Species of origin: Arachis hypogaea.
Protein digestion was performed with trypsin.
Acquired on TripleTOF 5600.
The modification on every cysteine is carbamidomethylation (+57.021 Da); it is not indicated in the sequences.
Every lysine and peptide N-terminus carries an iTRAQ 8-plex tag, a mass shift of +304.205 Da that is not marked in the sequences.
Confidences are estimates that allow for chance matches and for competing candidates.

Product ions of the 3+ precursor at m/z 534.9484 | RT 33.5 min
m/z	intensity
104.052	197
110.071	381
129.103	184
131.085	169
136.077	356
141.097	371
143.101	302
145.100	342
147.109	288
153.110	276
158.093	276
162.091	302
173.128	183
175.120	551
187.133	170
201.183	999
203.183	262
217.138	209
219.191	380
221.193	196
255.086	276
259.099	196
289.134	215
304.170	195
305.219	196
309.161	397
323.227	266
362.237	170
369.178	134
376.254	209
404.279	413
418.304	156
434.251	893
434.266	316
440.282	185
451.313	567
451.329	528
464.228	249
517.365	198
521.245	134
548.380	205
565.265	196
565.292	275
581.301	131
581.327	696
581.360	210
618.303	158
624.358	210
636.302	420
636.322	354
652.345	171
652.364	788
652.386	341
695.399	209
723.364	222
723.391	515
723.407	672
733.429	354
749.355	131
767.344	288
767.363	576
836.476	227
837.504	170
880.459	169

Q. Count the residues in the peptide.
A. It contains 12 residues.

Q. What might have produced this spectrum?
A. EFAAIMATGTMR
Posterior probability: 99%

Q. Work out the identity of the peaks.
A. [(104.05, "imm M"), (158.09, "y(1)-NH3"), (175.12, "y(1)"), (289.13, "y(2)-NH3"), (434.25, "b(1)"), (464.23, "y(4)"), (565.27, "y(5)"), (581.33, "b(2)"), (618.30, "y(6)-H2O"), (624.36, "a(3)"), (636.32, "y(6)"), (652.36, "b(3)"), (695.40, "a(4)"), (723.39, "b(4)"), (749.36, "y(7)-H2O"), (767.36, "y(7)"), (836.48, "b(5)")]

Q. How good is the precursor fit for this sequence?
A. The calculated m/z equals 534.9477; accordingly, the error equals +1.3 ppm.

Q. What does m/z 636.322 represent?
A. Ion y(6) is the peak at m/z 636.322: the last 6 residues (ATGTMR), charge 1+.

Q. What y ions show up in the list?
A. y1, y4, y5, y6 and y7.